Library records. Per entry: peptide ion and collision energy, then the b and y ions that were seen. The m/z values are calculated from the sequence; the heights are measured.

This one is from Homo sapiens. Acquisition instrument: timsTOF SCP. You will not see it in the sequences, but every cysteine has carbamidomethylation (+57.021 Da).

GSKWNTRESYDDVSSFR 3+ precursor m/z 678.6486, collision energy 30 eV
415.717	7	b(7)++
459.235	61	b(4)
496.251	35	y(4)
595.320	86	y(5)
605.286	100	b(10)++
662.799	68	b(11)++
680.810	66	y(11)++
710.347	57	y(6)
720.313	47	b(12)++
788.355	71	y(13)++
813.363	74	b(14)++
881.395	70	y(14)++

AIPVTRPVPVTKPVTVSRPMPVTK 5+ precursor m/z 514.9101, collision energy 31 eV
248.160	50	y(2)
444.282	68	y(4)
607.850	58	y(11)++
656.376	96	y(12)++
720.424	100	y(13)++
770.948	62	y(14)++
915.508	31	y(8)
1014.576	64	y(9)

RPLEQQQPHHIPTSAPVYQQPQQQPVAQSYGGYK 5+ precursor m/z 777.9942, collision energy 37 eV
254.161	53	b(2)
424.219	23	y(4)
535.269	59	y(10)++
587.282	37	y(5)
626.321	100	b(10)++
674.314	11	y(6)
682.863	48	b(11)++
727.357	39	y(13)++
775.884	54	y(14)++
781.913	39	b(13)++
802.373	27	y(7)
825.429	21	b(14)++
860.948	85	b(15)++
873.410	24	y(8)
903.942	61	y(16)++
959.008	38	b(17)++
972.479	48	y(9)
1040.540	70	b(18)++
1069.531	46	y(10)
1104.569	49	b(19)++
1114.575	28	b(9)

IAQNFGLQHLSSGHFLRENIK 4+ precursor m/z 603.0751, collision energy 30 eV
374.240	61	y(3)
631.320	70	b(6)
644.344	69	y(11)++
659.383	100	y(5)
700.886	79	y(12)++
769.415	97	y(13)++
833.445	97	y(14)++
918.497	62	y(16)++

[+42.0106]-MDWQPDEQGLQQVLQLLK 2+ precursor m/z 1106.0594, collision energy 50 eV
373.281	62	y(3)
475.165	51	b(3)
614.424	100	y(5)
713.492	33	y(6)
969.609	50	y(8)
1139.715	20	y(10)

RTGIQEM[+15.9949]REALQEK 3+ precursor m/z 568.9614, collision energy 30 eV
276.155	76	y(2)
315.178	14	b(3)
428.262	62	b(4)
437.243	51	y(7)++
510.761	78	y(8)++
517.298	43	y(4)
556.320	24	b(5)
559.275	78	b(9)++
588.335	6	y(5)
594.793	100	b(10)++
651.335	88	b(11)++
685.363	60	b(6)
695.853	65	y(11)++
715.364	20	b(12)++
717.378	45	y(6)
724.364	17	y(12)++
774.888	38	y(13)++
779.886	73	b(13)++
832.398	56	b(7)
1447.721	23	y(12)

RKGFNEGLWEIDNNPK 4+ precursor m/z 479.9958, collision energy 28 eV
244.166	59	y(2)
395.204	73	b(7)++
472.251	86	y(4)
587.278	64	y(5)
609.307	100	b(10)++
700.362	96	y(6)
789.400	89	b(7)
829.405	55	y(7)
902.484	20	b(8)

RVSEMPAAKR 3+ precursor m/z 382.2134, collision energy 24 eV
271.674	41	y(5)++
303.214	28	y(2)
343.209	46	b(3)
350.676	29	b(6)++
374.251	91	y(3)
445.288	72	y(4)
472.251	76	b(4)
542.341	100	y(5)
603.292	64	b(5)
673.381	15	y(6)
771.382	28	b(7)

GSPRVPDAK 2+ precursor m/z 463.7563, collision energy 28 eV
218.150	23	y(2)
333.177	27	y(3)
398.215	22	b(4)
430.230	29	y(4)
497.283	35	b(5)
594.336	18	b(6)
685.399	22	y(6)
709.363	100	b(7)
780.400	22	b(8)
782.452	13	y(7)

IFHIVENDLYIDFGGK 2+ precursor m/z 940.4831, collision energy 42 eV
261.156	79	y(3)
398.219	62	b(3)
408.224	72	y(4)
511.303	100	b(4)
523.251	99	y(5)
610.371	66	b(5)
636.335	62	y(6)
799.398	46	y(7)
1081.568	75	b(9)